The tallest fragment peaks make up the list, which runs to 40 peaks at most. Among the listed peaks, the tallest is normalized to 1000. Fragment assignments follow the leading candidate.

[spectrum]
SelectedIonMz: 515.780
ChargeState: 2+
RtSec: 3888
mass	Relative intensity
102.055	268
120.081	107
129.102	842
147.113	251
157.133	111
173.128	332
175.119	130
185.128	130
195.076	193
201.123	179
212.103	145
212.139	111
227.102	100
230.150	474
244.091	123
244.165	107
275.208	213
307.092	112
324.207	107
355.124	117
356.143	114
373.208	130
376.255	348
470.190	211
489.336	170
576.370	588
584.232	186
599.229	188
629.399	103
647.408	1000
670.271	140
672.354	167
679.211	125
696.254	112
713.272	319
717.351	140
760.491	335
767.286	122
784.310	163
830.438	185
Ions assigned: 175.119 y1 | 717.351 y6 | 830.438 y7 | 201.123 b2 | 173.128 a2 | 102.055 immonium E
Likeliest peptide: SLLNEEVAR
Est. probability: 0.90
Formula: C43H75N13O16
Theoretical neutral mass: 1029.5455 Da
Residues whose order the peaks leave open: S1-L2, N4-A8
Likely interfering peptide: NPEENEAIASITKK [z=3] - 147.113 y1 | 212.103 b2 | 275.208 y2 | 376.255 y3 | 470.190 b4 | 489.336 y4 | 576.370 y5 | 584.232 b5 | 647.408 y6 | 713.272 b6 | 760.491 y7 | 784.310 b7

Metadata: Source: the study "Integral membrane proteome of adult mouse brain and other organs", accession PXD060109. Sample origin: Mus musculus. Sample details: genotype: wild type; material: lung; extract: integral membrane fraction (carbonate-extracted); time: adult. Cleavage enzyme: trypsin.